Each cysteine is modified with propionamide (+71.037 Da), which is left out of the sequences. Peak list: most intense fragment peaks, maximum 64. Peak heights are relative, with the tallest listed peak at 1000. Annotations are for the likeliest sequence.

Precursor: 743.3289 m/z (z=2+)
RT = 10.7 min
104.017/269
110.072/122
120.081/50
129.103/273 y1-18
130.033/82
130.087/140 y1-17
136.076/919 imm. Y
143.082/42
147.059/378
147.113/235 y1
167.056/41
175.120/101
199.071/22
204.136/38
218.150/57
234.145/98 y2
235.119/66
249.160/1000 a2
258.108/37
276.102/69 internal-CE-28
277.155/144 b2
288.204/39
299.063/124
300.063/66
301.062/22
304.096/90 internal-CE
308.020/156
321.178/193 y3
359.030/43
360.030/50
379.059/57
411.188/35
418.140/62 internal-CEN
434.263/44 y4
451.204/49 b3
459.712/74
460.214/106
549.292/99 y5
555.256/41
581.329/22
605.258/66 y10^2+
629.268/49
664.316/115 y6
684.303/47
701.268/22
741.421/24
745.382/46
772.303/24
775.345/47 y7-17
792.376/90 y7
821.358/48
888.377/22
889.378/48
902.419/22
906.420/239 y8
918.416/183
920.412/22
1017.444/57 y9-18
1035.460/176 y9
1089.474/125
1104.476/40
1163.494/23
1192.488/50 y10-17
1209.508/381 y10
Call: YICENQDS[Formyl]ISSK (90%)
Modifications: formylation on S8
Formula: C61H96N16O25S
Matched intensity: 62%
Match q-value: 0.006
Protein: Albumin (ALB, P02768)
Taxon: Homo sapiens
Order taken from the database: Y1-I2

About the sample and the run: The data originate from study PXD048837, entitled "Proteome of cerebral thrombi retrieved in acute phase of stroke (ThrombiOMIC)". The sample was prepared from Homo sapiens. Sample conditions: material: cerebral thrombus; clinical group: acute ischemic stroke with large vessel occlusion; treatment: mechanical thrombectomy; extract: gel portion 130-40 kDa, in-gel tryptic digest. Protein digestion was performed with trypsin. Instrument and fragmentation method: Q Exactive, HCD.